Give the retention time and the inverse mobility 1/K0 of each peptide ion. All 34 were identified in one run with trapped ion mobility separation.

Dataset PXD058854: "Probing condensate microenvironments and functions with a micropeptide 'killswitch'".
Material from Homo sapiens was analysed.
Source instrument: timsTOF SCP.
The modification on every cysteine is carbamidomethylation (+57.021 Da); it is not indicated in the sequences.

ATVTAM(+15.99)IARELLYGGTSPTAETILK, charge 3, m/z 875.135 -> 1/K0 0.997, RT 52.1 min
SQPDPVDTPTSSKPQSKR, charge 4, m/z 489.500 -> 1/K0 0.765, RT 12.8 min
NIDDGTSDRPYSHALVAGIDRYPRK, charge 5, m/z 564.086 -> 1/K0 0.840, RT 28.1 min
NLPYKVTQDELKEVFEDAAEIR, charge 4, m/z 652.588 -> 1/K0 0.872, RT 52.8 min
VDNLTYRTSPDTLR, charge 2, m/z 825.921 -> 1/K0 1.077, RT 24.2 min
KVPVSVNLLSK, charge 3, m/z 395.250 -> 1/K0 0.729, RT 31.9 min
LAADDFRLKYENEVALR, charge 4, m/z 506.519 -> 1/K0 0.833, RT 36.8 min
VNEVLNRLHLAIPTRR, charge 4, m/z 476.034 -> 1/K0 0.781, RT 36.4 min
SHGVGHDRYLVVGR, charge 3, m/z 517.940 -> 1/K0 0.798, RT 17.1 min
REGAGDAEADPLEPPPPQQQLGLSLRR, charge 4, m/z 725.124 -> 1/K0 0.945, RT 36.6 min
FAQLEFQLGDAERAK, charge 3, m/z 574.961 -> 1/K0 0.870, RT 38.9 min
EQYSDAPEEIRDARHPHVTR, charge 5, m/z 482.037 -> 1/K0 0.778, RT 19.4 min
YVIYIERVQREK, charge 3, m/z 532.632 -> 1/K0 0.778, RT 26.3 min
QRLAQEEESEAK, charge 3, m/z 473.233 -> 1/K0 0.772, RT 11.6 min
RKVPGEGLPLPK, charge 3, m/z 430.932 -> 1/K0 0.841, RT 23.4 min
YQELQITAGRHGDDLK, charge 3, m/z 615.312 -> 1/K0 0.863, RT 23.8 min
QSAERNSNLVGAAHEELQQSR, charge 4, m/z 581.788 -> 1/K0 0.869, RT 23.3 min
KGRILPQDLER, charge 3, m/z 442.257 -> 1/K0 0.730, RT 20.3 min
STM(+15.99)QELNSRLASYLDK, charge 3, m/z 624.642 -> 1/K0 0.858, RT 35.7 min
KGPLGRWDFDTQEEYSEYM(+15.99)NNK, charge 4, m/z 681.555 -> 1/K0 0.905, RT 34.4 min
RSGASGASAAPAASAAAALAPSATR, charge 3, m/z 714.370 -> 1/K0 1.050, RT 28.3 min
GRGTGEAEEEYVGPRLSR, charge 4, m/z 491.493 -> 1/K0 0.811, RT 21.3 min
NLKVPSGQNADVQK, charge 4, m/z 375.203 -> 1/K0 0.679, RT 25.9 min
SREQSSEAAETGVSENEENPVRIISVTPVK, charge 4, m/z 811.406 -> 1/K0 1.010, RT 37.1 min
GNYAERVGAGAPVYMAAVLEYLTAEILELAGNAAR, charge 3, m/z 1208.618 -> 1/K0 1.196, RT 66.0 min
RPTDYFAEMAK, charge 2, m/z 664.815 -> 1/K0 0.966, RT 30.1 min
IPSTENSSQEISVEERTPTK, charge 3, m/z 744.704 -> 1/K0 0.950, RT 22.4 min
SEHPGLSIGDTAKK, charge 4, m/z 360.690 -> 1/K0 0.694, RT 16.7 min
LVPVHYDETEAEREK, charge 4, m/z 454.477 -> 1/K0 0.771, RT 19.9 min
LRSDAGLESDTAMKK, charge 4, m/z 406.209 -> 1/K0 0.728, RT 15.9 min
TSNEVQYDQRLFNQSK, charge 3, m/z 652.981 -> 1/K0 0.851, RT 26.8 min
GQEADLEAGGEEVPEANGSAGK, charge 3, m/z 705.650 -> 1/K0 0.938, RT 23.6 min
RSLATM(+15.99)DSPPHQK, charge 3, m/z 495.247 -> 1/K0 0.772, RT 11.3 min
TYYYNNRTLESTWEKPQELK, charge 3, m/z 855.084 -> 1/K0 1.040, RT 33.0 min